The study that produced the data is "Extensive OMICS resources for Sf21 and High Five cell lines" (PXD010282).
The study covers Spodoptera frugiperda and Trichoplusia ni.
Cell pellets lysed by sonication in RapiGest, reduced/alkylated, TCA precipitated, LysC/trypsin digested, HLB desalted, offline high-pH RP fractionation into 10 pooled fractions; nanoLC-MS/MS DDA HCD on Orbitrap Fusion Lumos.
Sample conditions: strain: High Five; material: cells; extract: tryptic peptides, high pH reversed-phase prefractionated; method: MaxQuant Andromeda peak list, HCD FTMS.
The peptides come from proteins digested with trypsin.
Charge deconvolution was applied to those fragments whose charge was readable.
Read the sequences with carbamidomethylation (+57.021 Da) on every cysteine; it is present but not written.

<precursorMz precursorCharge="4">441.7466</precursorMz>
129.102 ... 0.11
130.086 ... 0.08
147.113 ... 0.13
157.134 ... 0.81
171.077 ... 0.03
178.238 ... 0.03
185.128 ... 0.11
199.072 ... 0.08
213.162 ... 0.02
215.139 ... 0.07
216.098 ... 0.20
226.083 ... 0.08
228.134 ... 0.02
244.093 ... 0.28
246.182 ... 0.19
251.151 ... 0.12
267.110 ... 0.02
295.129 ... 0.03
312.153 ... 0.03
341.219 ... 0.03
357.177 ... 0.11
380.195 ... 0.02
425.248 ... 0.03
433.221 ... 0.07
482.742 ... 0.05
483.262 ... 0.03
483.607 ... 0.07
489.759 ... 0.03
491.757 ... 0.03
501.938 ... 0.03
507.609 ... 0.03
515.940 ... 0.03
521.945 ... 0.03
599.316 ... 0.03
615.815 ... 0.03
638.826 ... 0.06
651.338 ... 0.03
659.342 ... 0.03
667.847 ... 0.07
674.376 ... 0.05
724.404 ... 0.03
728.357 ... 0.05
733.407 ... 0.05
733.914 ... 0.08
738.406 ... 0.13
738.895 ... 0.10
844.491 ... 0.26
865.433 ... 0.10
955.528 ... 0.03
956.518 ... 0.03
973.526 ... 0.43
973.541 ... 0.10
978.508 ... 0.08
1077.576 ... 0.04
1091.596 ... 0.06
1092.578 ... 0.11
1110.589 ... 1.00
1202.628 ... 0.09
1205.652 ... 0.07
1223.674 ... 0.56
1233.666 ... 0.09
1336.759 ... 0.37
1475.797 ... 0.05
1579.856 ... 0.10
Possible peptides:
1. AINEILHEAERLEVK | 0.99
Elemental formula: C77H130N22O25 | Calculated mass: 1762.9577 Da | Precursor error: -0.3 ppm | Intensity explained: 75% | Bond coverage: 10 of 14 | Observed mass: 1762.957 Da | Order taken from the database: A1-I2, A9-R11, L12-E13
Peak identities:
* 147.113 = y1
* 246.182 = y2
* 844.491 = y7
* 973.526 = y8
* 1110.589 = y9
* 1223.674 = y10
* 1336.759 = y11
* 733.407 = y12²⁺
* 1579.856 = y13
* 185.128 = b2
* 638.826 = b11²⁺
* 129.102 = y1-H2O
* 130.086 = y1-NH3
* 955.528 = y8-H2O
* 956.518 = y8-NH3
* 1092.578 = y9-H2O
* 1205.652 = y10-H2O
* 724.404 = y12-H2O²⁺
* 157.134 = a2
* 216.098 = int. NE-CO
* 226.083 = int. NE-H2O
* 228.134 = int. IN
* 244.093 = int. NE
* 251.151 = int. LH
* 267.110 = int. HE
* 357.177 = int. INE
* 380.195 = int. LHE
* 733.914 = y12²⁺ 13C